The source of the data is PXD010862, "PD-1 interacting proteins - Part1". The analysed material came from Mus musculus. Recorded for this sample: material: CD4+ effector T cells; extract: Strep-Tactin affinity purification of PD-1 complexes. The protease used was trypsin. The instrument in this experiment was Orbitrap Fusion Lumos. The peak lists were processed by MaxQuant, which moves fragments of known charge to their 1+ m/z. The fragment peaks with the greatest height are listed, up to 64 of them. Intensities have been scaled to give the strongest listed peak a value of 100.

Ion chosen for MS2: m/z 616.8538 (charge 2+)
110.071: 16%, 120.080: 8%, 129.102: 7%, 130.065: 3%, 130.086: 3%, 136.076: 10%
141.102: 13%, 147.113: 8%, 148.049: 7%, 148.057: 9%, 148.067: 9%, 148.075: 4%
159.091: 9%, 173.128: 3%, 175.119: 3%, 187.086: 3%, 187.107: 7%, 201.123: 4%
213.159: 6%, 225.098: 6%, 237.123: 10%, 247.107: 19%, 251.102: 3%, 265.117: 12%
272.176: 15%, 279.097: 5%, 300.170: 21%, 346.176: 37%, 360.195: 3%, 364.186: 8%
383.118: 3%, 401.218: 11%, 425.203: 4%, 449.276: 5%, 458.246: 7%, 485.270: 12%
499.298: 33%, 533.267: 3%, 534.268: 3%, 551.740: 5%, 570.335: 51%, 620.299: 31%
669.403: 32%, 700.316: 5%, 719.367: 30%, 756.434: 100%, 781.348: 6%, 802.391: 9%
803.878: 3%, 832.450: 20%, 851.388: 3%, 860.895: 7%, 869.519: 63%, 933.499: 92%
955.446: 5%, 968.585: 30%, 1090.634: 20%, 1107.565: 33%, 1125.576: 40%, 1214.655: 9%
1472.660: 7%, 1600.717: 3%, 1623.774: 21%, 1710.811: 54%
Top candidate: YTVLSVAPGGLR, probability 99%
PTMs: none
Formula: C56H93N15O16
Calculated monoisotopic mass: 1231.6925 Da
Cleavages seen: 7 of 11
Source protein: Lymphocyte activation gene 3 protein (Lag3, Q61790)
Protein positions: 95-106
Assigned peaks:
  175.119 y1
  499.298 y5
  570.335 y6
  669.403 y7
  756.434 y8
  869.519 y9
  968.585 y10
  265.117 b2
  364.186 b3
  247.107 b2-H2O
  346.176 b3-H2O
  237.123 a2
  136.076 imm Y